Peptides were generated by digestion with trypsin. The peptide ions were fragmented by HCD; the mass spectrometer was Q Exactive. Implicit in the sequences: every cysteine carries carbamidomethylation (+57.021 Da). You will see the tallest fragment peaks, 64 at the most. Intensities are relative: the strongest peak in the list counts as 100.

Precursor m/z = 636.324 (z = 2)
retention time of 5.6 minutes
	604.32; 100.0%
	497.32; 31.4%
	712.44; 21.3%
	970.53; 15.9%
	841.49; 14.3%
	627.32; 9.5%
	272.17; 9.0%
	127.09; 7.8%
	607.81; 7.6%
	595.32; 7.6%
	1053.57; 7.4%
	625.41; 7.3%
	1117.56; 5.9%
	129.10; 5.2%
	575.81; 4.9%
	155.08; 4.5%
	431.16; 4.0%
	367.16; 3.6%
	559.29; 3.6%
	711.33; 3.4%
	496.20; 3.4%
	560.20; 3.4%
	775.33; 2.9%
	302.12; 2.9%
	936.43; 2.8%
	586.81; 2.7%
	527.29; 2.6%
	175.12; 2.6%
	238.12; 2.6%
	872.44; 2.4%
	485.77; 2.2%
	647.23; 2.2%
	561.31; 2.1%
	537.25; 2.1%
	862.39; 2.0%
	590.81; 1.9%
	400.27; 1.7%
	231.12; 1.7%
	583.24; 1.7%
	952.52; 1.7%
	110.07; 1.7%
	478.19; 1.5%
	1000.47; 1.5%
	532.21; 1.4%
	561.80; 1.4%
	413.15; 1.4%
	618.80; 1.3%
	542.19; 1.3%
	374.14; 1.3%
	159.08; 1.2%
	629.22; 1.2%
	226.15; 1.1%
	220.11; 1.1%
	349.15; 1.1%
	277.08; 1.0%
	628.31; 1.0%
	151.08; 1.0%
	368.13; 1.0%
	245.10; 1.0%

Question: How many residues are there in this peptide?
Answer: It contains 11 residues.

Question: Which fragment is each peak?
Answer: 175.12 y1+; 272.17 y2+; 400.27 y3+; 497.32 y4+; 625.41 y5+; 712.44 y6+; 841.49 y7+; 970.53 y8+; 485.77 y8++; 1117.56 y9+; 559.29 y9++; 607.81 y10++; 155.08 b2+; 302.12 b3+; 431.16 b4+; 560.20 b5+; 647.23 b6+; 775.33 b7+; 1000.47 b9+; 952.52 y8-H2O+; 1053.57 y9-CH4SO+; 527.29 y9-CH4SO++; 575.81 y10-CH4SO++; 238.12 b3-CH4SO+; 367.16 b4-CH4SO+; 413.15 b4-H2O+; 496.20 b5-CH4SO+; 542.19 b5-H2O+; 583.24 b6-CH4SO+; 629.22 b6-H2O+; 711.33 b7-CH4SO+; 127.09 a2+; 532.21 a5+; 604.32 precursor-CH4SO++; 627.32 precursor-H2O++; 226.15 int KP; 245.10 int PM[+15.9949]; 277.08 int M[+15.9949]E; 374.14 int PM[+15.9949]E

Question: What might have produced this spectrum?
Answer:
1. GPM[+15.9949]EESKPKPR, 0.99

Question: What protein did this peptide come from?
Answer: Troponin T, cardiac muscle (TNNT2, P45379), residues 68 to 78.

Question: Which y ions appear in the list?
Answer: y1, y2, y3, y4, y5, y6, y7, y8, y9 and y10.